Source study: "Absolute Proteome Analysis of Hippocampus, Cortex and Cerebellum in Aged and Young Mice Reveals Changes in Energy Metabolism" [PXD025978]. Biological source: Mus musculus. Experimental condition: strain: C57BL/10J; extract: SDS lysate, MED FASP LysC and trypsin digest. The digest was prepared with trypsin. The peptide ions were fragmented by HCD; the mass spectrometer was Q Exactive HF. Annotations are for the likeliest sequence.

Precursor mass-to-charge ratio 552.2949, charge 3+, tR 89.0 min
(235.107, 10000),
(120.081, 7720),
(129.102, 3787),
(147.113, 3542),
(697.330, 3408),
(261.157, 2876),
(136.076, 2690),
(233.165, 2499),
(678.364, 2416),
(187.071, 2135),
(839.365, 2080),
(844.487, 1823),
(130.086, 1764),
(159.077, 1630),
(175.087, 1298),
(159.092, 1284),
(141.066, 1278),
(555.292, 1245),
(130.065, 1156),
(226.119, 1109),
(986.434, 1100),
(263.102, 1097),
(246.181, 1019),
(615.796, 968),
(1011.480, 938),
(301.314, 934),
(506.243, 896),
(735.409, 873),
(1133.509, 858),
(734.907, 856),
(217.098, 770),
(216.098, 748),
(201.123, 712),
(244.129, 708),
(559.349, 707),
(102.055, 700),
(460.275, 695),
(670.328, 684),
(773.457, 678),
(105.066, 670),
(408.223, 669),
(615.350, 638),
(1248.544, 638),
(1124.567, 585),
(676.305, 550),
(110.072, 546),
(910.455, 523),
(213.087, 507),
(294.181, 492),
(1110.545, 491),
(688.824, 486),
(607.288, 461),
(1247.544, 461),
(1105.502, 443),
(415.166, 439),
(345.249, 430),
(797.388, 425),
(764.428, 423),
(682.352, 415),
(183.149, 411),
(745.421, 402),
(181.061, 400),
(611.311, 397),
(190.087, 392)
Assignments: 147.11 is y1, 246.18 is y2, 345.25 is y3, 460.28 is y4, 559.35 is y5, 745.42 is y6, 678.36 is y11^2, 734.91 is y12^2, 187.07 is b2, 910.46 is b8, 129.10 is y1-H2O, 130.09 is y1-NH3, 159.08 is a2, 797.39 is internal-PRGWNW, 102.06 is imm(E), 159.09 is imm(W), 735.41 is y12^2 iso1
Peptide call: GELPRGWNWVDVVK - confident
Theoretical neutral mass: 1653.8627 Da
Precursor mass error: +0.1 ppm
Intensity explained: 28%
Bond coverage: 8 of 13
Likely also present: DFYQREFDFFNK, charge 3, m/z 552.59; its peaks: 261.16 is y2, 263.10 is b2, 408.22 is y3, 555.29 is y4, 839.37 is b6, 986.43 is b7